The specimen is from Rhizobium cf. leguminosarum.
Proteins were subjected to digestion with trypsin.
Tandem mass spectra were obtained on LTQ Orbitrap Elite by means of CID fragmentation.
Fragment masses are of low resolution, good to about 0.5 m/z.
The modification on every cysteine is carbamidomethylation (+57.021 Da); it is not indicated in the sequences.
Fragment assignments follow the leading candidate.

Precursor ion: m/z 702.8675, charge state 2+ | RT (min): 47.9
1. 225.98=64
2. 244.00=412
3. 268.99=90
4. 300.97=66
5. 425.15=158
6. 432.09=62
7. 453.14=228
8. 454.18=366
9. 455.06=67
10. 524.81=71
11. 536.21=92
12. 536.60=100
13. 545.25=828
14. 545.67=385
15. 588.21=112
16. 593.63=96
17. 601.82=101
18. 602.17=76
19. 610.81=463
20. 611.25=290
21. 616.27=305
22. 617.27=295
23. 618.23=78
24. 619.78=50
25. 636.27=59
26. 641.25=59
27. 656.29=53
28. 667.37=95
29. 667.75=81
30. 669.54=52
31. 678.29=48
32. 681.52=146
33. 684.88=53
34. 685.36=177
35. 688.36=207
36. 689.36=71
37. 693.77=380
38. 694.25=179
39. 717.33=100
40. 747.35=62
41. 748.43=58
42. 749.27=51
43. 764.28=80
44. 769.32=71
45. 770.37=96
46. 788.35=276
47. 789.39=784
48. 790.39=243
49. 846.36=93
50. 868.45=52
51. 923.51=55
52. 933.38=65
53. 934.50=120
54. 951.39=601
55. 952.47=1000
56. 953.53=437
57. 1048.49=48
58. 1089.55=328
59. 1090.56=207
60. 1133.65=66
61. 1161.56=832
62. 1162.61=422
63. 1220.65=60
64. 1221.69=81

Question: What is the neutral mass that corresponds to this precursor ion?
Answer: From (m/z − 1.00728) × 2 we get 1403.720 Da.

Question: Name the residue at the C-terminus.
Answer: Lysine, symbol K.

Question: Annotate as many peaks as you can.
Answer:
  244.00 y2
  425.15 a4
  453.14 b4
  454.18 y4
  455.06 y4 M+1
  536.21 y9-H2O^2
  545.25 y9^2
  588.21 a5
  601.82 y10-H2O^2
  610.81 y10^2
  616.27 b5
  667.37 y11^2
  688.36 y6
  693.77 precursor-H2O^2
  717.33 b6
  770.37 b7-H2O
  788.35 b7
  789.39 y7
  790.39 y7 M+1
  933.38 b8-H2O
  934.50 y8-H2O
  951.39 b8
  952.47 y8
  953.53 y8 M+1
  1048.49 b9
  1089.55 y9
  1090.56 y9 M+1
  1161.56 b10
  1162.61 b10 M+1
  1220.65 y10

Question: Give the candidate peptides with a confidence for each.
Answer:
* ALMHYTAYPLPK: high, 99%

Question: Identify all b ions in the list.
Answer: b4, b5, b6, b7, b8, b9 and b10.